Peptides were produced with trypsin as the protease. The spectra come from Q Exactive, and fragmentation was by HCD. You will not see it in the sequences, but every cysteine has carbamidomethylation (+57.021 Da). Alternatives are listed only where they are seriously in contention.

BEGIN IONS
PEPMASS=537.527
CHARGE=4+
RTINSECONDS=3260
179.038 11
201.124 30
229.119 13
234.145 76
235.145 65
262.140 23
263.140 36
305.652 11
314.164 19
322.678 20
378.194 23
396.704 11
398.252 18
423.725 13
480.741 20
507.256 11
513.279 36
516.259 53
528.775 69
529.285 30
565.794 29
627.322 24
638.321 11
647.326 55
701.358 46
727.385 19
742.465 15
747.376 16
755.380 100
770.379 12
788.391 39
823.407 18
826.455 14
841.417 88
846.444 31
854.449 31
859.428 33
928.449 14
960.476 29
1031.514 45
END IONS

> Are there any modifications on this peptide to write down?
No modifications to list.

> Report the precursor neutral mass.
It comes to 2146.079 Da, via (m/z − 1.00728) × 4.

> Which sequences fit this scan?
ARAVDNQVYVATASPARDDK, probability 99%

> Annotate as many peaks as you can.
755.380 is b7+; 841.417 is y8-H2O+; 235.145 is VY-CO internal; 647.326 is y12++; 516.259 is y10++; 701.358 is y6+; 1031.514 is y10+; 788.391 is y7+; 513.279 is b5+; 263.140 is VY internal; 859.428 is y8+; 854.449 is b8+; 565.794 is y11++; 960.476 is y9+; 627.322 is b6+; 378.194 is b7++; 262.140 is y2+; 480.741 is y9++; 727.385 is a7+; 314.164 is b6++; 398.252 is b4+; 826.455 is a8+; 770.379 is y7-H2O+; 305.652 is b6-NH3++; 507.256 is y10-H2O++; 638.321 is y12-H2O++

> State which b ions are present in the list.
b4, b5, b6, b7 and b8.

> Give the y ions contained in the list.
y2, y6, y7, y8, y9, y10, y11 and y12.